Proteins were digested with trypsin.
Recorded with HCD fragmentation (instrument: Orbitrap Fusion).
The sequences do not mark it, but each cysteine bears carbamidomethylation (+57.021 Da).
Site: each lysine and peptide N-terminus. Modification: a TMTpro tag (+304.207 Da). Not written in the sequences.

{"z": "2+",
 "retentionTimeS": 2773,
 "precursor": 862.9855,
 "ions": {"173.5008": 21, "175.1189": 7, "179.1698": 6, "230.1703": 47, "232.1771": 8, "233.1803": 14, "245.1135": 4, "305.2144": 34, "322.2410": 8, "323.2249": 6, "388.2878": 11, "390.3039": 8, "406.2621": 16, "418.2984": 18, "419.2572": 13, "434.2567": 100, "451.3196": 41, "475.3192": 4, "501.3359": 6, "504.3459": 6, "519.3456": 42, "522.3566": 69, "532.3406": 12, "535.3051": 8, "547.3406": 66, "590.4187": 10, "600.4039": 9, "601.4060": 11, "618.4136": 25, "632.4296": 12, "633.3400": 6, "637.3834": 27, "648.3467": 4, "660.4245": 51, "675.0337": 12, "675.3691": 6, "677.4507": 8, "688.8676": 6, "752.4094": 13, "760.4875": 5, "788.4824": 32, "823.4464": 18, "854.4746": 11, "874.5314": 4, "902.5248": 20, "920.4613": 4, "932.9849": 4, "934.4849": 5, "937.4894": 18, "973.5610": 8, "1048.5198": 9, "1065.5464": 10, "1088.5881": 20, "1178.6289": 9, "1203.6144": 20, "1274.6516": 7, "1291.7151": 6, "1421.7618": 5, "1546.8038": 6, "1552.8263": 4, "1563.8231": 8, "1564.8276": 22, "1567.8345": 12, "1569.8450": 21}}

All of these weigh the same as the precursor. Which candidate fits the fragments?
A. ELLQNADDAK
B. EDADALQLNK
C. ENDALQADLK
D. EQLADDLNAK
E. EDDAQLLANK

It is A, ELLQNADDAK. Matched b and y fragment ions: 18 for A, 4 for B, 4 for C, 6 for D and 4 for E.

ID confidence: 99%
Labelled peaks: intact tag (305.2144), a1 (406.2621), b1 (434.2567), y1 (451.3196), y2-H2O (504.3459), a2 (519.3456), y2 (522.3566), b2 (547.3406), a3 (632.4296), y3 (637.3834), b3 (660.4245), y4 (752.4094), a4 (760.4875), b4 (788.4824), y5 (823.4464), p-NH3²⁺ (854.4746), a5 (874.5314), b5 (902.5248), y6-NH3 (920.4613), y6 (937.4894), b6 (973.5610), y7-NH3 (1048.5198), y7 (1065.5464), b7 (1088.5881), y8 (1178.6289), b8 (1203.6144), b9 (1274.6516), y9 (1291.7151)